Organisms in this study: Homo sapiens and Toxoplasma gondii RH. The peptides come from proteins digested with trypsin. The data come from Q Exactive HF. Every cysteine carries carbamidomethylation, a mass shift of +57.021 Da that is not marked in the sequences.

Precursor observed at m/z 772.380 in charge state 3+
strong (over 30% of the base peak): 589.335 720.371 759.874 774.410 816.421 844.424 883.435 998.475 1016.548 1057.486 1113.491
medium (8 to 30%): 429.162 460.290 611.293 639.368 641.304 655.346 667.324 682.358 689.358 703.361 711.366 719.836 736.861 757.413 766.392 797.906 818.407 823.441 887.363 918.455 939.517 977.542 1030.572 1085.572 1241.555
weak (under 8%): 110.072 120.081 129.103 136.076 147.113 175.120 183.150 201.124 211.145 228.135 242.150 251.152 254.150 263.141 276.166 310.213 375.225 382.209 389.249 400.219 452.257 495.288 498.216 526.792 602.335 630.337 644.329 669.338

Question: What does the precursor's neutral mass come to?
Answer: 2314.118 Da, the result of (m/z minus 1.00728) times 3.

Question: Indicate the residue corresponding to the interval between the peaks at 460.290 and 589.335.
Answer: The gap is 129.045, which matches glutamate (E), residue mass 129.043.

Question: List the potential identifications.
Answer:
  GTGALIYVIDAQDDYMEALTR [secure]

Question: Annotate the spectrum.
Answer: y1 (175.120) | y2 (276.166) | y3 (389.249) | y4 (460.290) | y5 (589.335) | y6 (720.371) | y7 (883.435) | y8 (998.475) | y9 (1113.491) | y10 (1241.555) | b5 (400.219) | b5-H2O (382.209) | b6-H2O (495.288) | int. GAL (242.150) | immonium Y (136.076)